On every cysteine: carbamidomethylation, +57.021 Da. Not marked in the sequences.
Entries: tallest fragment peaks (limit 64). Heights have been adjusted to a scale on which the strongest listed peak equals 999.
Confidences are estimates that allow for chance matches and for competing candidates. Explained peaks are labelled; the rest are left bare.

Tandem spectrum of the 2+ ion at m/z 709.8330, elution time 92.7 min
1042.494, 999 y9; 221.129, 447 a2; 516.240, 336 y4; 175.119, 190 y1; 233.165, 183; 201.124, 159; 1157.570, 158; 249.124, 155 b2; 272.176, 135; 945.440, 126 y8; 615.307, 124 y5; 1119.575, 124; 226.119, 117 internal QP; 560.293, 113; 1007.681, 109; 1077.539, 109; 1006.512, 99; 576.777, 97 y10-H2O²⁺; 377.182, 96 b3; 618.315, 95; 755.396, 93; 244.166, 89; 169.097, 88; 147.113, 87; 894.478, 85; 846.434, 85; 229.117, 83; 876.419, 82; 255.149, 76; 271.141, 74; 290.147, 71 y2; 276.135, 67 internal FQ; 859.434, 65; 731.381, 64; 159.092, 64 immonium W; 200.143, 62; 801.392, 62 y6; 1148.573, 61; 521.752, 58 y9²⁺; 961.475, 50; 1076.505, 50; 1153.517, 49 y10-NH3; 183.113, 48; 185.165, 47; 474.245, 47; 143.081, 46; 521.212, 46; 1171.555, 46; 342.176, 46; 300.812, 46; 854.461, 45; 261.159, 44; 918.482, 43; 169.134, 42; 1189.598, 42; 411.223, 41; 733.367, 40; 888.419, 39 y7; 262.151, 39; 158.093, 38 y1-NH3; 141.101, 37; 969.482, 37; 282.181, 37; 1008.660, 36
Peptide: TFQPGSWVPEDR, probability 90%
PTMs: none
Chemical formula: C64H91N17O20
Calculated monoisotopic mass: 1417.6626 Da
Precursor error: -7.9 ppm
Intensity explained: 48%
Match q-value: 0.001
Protein's organism: Rattus norvegicus
Precursor neutral mass: 1417.651 Da
Residues the ladder does not order: T1-F2, P9-E10

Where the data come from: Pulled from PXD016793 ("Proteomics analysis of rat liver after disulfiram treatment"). The sample was taken from Rattus norvegicus. The sample: strain: Sprague-Dawley; material: liver; treatment: none (standard diet alone); dose: 0 mg/kg body weight; medium: standard diet; time: 12 weeks. The sample was digested using trypsin. Fragment spectra were generated by HCD and measured on Q Exactive.